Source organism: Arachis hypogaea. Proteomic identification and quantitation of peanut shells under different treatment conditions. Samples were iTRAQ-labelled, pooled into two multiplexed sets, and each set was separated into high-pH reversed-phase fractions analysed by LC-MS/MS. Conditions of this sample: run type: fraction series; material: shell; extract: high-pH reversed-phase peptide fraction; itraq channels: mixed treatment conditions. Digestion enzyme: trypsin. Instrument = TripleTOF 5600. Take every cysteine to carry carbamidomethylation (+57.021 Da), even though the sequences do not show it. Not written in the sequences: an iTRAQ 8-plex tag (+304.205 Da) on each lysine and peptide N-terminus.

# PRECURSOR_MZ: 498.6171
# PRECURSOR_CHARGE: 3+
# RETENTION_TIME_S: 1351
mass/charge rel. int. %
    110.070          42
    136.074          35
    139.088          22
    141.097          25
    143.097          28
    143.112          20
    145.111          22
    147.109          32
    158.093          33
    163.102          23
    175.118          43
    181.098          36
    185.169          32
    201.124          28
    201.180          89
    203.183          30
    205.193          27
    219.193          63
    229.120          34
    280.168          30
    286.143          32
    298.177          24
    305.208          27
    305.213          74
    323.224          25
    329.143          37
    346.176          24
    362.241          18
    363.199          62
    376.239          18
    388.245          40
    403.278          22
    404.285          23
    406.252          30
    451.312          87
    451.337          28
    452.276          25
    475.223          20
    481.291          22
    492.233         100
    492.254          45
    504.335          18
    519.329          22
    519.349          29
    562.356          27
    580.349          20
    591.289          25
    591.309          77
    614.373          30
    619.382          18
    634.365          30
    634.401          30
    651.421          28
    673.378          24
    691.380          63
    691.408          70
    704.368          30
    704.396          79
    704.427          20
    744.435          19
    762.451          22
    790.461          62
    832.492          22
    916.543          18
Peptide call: TLDGVLVESTR (confident, 99%)
Molecular formula: C57[13C]7H112N17[15N]O22; Calculated monoisotopic mass: 1492.8404 Da; Intensity explained: 35%; Bonds covered: 9 of 10; Neutral mass: 1492.829 Da; Order not fixed by the main ion series: S9-T10
Peaks accounted for: y1-NH3 = 158.09, y1 = 175.12, int. LDG = 286.14, tag ion = 305.21, y3-NH3 = 346.18, y3 = 363.20, b1 = 406.25, y4-NH3 = 475.22, y4 = 492.23, b2 = 519.35, y5 = 591.31, b3 = 634.37, b4-H2O = 673.38, b4 = 691.38, y6 = 704.40, b5 = 790.46